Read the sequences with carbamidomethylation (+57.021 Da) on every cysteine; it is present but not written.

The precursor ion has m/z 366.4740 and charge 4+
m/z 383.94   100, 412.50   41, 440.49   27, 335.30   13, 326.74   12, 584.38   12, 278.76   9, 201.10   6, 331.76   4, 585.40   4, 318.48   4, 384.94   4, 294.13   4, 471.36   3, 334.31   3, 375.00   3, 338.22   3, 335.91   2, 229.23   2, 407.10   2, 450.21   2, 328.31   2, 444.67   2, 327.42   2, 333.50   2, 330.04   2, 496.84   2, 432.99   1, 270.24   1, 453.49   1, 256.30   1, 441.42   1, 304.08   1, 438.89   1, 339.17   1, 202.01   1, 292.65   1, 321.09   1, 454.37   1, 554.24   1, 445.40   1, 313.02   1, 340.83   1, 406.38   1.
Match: DIKNLLVERLHL, probability 0.99
PTMs: none | Calculated mass: 1461.8667 Da | Bond coverage: 5 of 11 | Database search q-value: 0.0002 | Species: Schizosaccharomyces pombe
Peak annotations: a2 (201.10), b2 (229.23), y7+++ (294.13), y8+++ (331.76), y5++ (334.31), y6++ (383.94), y10+++ (412.50), y7++ (440.49), b4 (471.36), b5 (584.38), b5 iso1 (585.40)

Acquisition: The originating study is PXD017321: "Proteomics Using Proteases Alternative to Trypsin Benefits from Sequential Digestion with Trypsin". organism=Schizosaccharomyces pombe OY26. The sample: strain: oy26; material: whole cell lysate; extract: in-gel digest with AspN. The digestion used Asp-N. Recorded with CID fragmentation (instrument: LTQ Orbitrap Elite). Fragment masses are of low resolution, good to about 0.5 m/z.